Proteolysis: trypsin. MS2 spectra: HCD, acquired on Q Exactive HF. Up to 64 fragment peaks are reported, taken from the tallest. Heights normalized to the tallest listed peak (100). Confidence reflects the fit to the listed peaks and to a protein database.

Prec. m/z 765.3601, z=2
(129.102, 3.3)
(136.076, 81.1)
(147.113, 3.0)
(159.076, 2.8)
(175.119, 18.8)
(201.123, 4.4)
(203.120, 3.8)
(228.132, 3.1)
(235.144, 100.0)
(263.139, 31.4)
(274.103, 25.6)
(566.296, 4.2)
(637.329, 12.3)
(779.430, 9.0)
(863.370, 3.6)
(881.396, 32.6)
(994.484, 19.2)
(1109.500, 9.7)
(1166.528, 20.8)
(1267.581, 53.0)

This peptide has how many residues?
Residues: 13.

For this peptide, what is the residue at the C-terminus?
Arginine, written R.

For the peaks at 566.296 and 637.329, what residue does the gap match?
It works out to 71.033, which fits alanine (A) (residue mass 71.037).

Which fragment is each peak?
175.119 y1 +R | 566.296 y4 +YLD | 637.329 y5 +A | 881.396 y7 +DE | 994.484 y8 +I | 1109.500 y9 +D | 1166.528 y10 +G | 1267.581 y11 +T | 263.139 b2 +YV | 235.144 a2 | 159.076 int. TG | 201.123 int. VT | 274.103 int. TGD | 136.076 immonium Y

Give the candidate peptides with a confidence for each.
YVTGDIDEAYLDR
Confidence: secure, 99%

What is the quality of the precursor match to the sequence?
Calculation gives m/z 765.3596, hence an error of +0.7 ppm.

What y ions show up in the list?
y1, y4, y5, y7, y8, y9, y10 and y11.

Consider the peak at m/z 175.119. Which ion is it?
For m/z 175.119, the assignment is y1: the last residue (R), charge 1+.

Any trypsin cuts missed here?
Zero.